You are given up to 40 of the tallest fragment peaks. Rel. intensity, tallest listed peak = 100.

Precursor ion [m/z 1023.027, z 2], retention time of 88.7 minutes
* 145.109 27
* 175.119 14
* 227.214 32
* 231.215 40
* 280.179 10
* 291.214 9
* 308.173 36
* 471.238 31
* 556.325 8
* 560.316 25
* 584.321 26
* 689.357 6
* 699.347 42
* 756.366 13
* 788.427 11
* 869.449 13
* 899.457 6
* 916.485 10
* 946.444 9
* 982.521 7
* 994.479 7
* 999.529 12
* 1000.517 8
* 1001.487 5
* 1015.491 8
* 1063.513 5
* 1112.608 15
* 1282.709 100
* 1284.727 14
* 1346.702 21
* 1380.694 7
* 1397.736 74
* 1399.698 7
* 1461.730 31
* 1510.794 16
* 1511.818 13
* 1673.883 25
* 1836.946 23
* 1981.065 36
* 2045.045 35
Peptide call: [iTRAQ4plex]-YYLN[Deamidated]GLLM[Oxidation]QVEGSQLR, probability 99%
Molecular formula: C88[13C]3H145N22[15N]O28S | Calculated monoisotopic mass: 2044.0421 Da | Backbone bonds with an ion: 12 of 15 | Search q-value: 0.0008 | Measured neutral mass: 2044.039 Da | Residues whose order the peaks leave open: G12-L15
Fragment ions: [(145.109, "whole tag"), (175.119, "y1"), (280.179, "a1"), (308.173, "b1"), (471.238, "b2"), (556.325, "a3"), (560.316, "y5"), (584.321, "b3"), (689.357, "y6"), (699.347, "b4"), (756.366, "b5"), (788.427, "y7"), (869.449, "b6"), (899.457, "y8-NH3"), (916.485, "y8"), (982.521, "b7"), (999.529, "y9-CH4SO"), (1063.513, "y9"), (1112.608, "y10-CH4SO"), (1282.709, "y12-CH4SO"), (1346.702, "y12"), (1397.736, "y13-CH4SO"), (1461.730, "y13"), (1673.883, "y15-CH4SO"), (2045.045, "precursor")]

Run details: Sample species: Neisseria gonorrhoeae. Conditions of this sample: material: cells; medium: GC agar; time: 20 h growth; extract: whole-cell lysate, tryptic peptides; itraq channels: reference strain ATCC 49226 (114) and three cephalosporin-resistant clinical isolates (115, 116, 117). Digestion: trypsin. The measurements were made on Q Exactive.